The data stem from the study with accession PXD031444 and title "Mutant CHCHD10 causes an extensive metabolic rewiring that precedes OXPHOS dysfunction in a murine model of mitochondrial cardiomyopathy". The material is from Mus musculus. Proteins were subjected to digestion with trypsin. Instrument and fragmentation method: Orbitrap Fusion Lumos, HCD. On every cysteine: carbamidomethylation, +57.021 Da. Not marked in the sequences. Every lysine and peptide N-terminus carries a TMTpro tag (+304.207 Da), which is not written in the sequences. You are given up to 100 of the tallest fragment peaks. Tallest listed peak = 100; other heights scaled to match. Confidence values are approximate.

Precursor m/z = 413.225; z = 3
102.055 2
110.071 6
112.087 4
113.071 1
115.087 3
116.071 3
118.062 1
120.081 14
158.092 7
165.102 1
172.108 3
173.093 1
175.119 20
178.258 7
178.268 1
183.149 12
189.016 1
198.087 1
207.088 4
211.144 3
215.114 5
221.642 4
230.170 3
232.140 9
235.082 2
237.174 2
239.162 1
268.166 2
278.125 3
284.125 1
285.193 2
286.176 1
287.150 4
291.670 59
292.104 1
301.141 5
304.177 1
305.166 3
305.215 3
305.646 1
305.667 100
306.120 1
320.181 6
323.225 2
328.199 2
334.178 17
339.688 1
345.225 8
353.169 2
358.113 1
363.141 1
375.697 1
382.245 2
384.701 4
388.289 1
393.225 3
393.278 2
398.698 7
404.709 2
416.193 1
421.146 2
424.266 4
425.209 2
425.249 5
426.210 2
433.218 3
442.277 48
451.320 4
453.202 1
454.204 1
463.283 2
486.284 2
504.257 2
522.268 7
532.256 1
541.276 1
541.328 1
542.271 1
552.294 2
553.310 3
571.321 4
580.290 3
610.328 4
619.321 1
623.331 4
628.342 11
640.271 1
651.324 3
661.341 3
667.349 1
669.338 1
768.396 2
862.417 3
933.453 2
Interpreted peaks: 175.119 (y1), 232.140 (y2), 345.225 (y3), 442.277 (y4), 221.642 (y4(2+)), 571.321 (y5), 628.342 (y6), 862.417 (y8), 610.328 (b3), 305.667 (b3(2+)), 667.349 (b4), 334.178 (b4(2+)), 398.698 (b5(2+)), 158.092 (y1-17), 215.114 (y2-17), 328.199 (y3-17), 424.266 (y4-18), 425.249 (y4-17), 553.310 (y5-18), 183.149 (int. PI-28), 207.088 (int. D[Dehydrated]H-28), 211.144 (int. PI), 235.082 (int. D[Dehydrated]H), 268.166 (int. PIG), 284.125 (int. GEP), 292.104 (int. D[Dehydrated]HG), 421.146 (int. D[Dehydrated]HGE), 102.055 (imm. E), 110.071 (imm. H), 112.087 (imm. R-17), 305.215 (cleaved tag)
Peptide matches:
1) AD[Dehydrated]HGEPIGR: high, 85%
Mods: dehydration on D2; Monoisotopic mass: 1236.6536 Da; Share of listed intensity explained: 59%; Bonds covered: 7 of 8; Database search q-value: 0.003; Protein: Heat shock protein HSP 90-beta (Hsp90ab1, P11499); Position in protein: 169-177; Taxon: Mus musculus; Measured neutral mass: 1236.653 Da; Order not fixed by the main ion series: D2-H3